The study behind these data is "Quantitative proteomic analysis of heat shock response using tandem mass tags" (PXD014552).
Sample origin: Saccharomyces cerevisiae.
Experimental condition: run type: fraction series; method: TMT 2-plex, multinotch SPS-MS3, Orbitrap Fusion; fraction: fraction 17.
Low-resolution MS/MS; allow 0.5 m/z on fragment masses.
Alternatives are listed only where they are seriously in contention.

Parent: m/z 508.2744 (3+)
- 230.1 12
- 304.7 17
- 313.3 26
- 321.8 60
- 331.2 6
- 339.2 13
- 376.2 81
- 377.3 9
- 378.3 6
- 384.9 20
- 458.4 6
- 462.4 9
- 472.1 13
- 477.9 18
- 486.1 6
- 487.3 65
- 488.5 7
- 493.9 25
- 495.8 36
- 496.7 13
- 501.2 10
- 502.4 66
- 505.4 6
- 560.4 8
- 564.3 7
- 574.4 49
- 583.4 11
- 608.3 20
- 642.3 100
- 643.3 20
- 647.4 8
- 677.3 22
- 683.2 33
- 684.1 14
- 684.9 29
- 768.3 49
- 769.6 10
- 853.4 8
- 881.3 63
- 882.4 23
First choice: (tmt)-TYNC(cam)LHEK(tmt), 99%
Formula: C61[13C]8H109N15[15N]2O19S | Calculated monoisotopic mass: 1521.8015 Da | Mass error: -0.1 ppm | Bonds covered: 6 of 7 | Residues the ladder does not order: Y2-N3
Assignments:
- 230.1 12 (unassigned)
- 304.7 17 (b3^2)
- 313.3 26 (unassigned)
- 321.8 60 (y3^2)
- 331.2 6 (b1)
- 339.2 13 (unassigned)
- 376.2 81 (y1)
- 377.3 9 (y1 M+1)
- 378.3 6 (unassigned)
- 384.9 20 (b4^2)
- 458.4 6 (y5^2)
- 462.4 9 (unassigned)
- 472.1 13 (unassigned)
- 477.9 18 (unassigned)
- 486.1 6 (unassigned)
- 487.3 65 (unassigned)
- 488.5 7 (unassigned)
- 493.9 25 (unassigned)
- 495.8 36 (unassigned)
- 496.7 13 (unassigned)
- 501.2 10 (b6-17^2 or b6-18^2)
- 502.4 66 (prec-18^3)
- 505.4 6 (y2)
- 560.4 8 (unassigned)
- 564.3 7 (unassigned)
- 574.4 49 (b7^2)
- 583.4 11 (unassigned)
- 608.3 20 (b3)
- 642.3 100 (y3)
- 643.3 20 (y3 M+1)
- 647.4 8 (unassigned)
- 677.3 22 (unassigned)
- 683.2 33 (unassigned)
- 684.1 14 (unassigned)
- 684.9 29 (unassigned)
- 768.3 49 (b4)
- 769.6 10 (unassigned)
- 853.4 8 (a5)
- 881.3 63 (b5)
- 882.4 23 (b5 M+1)